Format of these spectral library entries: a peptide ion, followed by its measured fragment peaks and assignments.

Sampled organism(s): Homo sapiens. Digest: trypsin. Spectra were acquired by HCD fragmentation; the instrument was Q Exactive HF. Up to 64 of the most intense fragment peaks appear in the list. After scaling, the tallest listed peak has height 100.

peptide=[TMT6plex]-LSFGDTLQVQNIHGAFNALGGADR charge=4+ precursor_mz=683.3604
110.072   45 [imm(H)],
120.081   49 [imm(F)],
136.076   15,
158.092   11 [y1-NH3],
175.119   48 [y1],
183.113   11,
186.087   7 [internal NA],
187.144   7,
195.088   11 [internal HG],
200.139   12 [internal QV-CO],
211.108   7,
225.098   8,
226.082   8,
228.134   19 [internal QV],
230.170   48 [whole tag],
230.176   7,
242.150   6 [internal LQ],
243.109   14 [internal QN],
266.125   7 [internal HGA],
273.119   8 [y2-NH3],
296.124   7,
315.259   12 [a1],
339.166   11,
342.177   9 [internal VQN],
343.254   25 [b1],
356.193   6 [internal QVQ],
376.276   23,
418.204   9 [y4],
430.286   28 [b2],
442.323   6,
453.209   6,
458.199   7 [y5-NH3],
459.268   6,
475.226   66 [y5],
477.323   7,
504.334   14,
527.236   6,
529.355   12,
549.360   8 [a3],
574.304   7,
577.355   18 [b3],
588.310   20 [y6],
624.392   8,
631.324   7,
634.376   23 [b4],
642.439   16,
659.347   12 [y7],
667.397   9,
749.403   100 [b5],
764.450   11,
773.390   8 [y8],
778.394   10,
787.440   7,
806.425   10,
822.456   11 [a6],
832.441   31 [b6-H2O],
850.451   54 [b6],
920.459   12 [y9],
963.536   12 [b7],
991.495   11 [y10],
998.479   9,
1048.517   43 [y11],
1091.594   10 [b8],
1185.576   25 [y12]
Assignment confidence: high

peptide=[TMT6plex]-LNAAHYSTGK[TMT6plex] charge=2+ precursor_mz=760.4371
110.072   39 [imm(H)],
110.640   9,
120.081   8,
122.900   8,
123.978   8,
124.904   14,
138.055   8,
143.864   7,
149.045   15,
158.092   10,
159.139   8,
160.230   8,
167.055   15,
175.119   14,
176.160   10,
176.277   8,
186.153   11,
188.160   8,
198.081   7,
208.290   95,
208.296   10,
222.669   8,
230.170   100 [whole tag],
230.177   28,
234.617   8,
239.430   9,
248.181   28,
248.187   9,
275.838   8,
294.686   7,
299.062   17,
304.138   8,
304.370   14,
315.259   11 [a1],
317.202   9,
341.842   8,
343.254   8 [b1],
344.976   14,
347.910   8,
359.028   13,
376.277   10 [y1],
433.296   12 [y2],
457.297   13 [b2],
469.737   8,
489.472   9,
500.339   15 [a3],
528.335   21 [b3],
534.344   10 [y3],
562.347   7,
571.377   8 [a4],
585.356   10,
599.373   22 [b4],
621.377   27 [y4],
691.974   8,
708.435   9 [a5],
715.498   7,
720.831   10,
727.504   10,
736.430   10 [b5],
784.441   16 [y5],
858.483   9,
938.989   8,
940.202   8,
1363.848   10
Assignment confidence: high

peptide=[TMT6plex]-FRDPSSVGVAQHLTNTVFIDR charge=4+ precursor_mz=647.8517
110.072   100 [imm(H)],
112.087   3 [imm(R-NH3)],
120.081   6 [imm(F)],
136.076   3,
157.097   2 [internal VG],
158.093   5 [y1-NH3],
175.119   29 [y1],
200.103   2 [internal AQ],
216.098   4 [internal TN],
221.103   4,
223.155   4 [internal HL-CO],
230.170   21 [whole tag],
230.177   3,
233.165   3,
248.181   3,
251.150   6 [internal HL],
267.174   3 [b2++],
273.119   6 [y2-NH3],
288.694   8,
299.135   3 [internal TNT-H2O],
315.259   3,
317.146   3 [internal TNT],
324.687   12 [b3++],
343.254   8,
376.276   4,
442.323   4,
446.249   3,
456.338   4,
460.245   4 [b6++],
489.263   3,
495.782   4,
509.780   2 [b7++],
533.272   3 [y4-NH3],
538.291   35 [b8++],
550.299   7 [y4],
555.406   4,
569.423   8,
573.828   13,
587.825   28 [b9++],
609.346   4,
623.343   33 [b10++],
631.339   7 [b3-NH3],
631.857   16,
668.490   3,
673.375   9,
682.507   3,
687.372   29 [b11++],
711.389   3,
750.411   5 [y6],
796.523   3,
799.977   3,
822.564   3,
864.457   8 [y7],
892.536   3,
894.040   3,
921.479   3,
948.479   2 [y8-NH3],
965.505   25 [y8],
1075.574   12 [b8],
1078.589   8 [y9],
1146.650   3 [a9],
1174.642   3 [b9],
1217.684   5 [a10],
1245.679   7 [b10]
Assignment confidence: high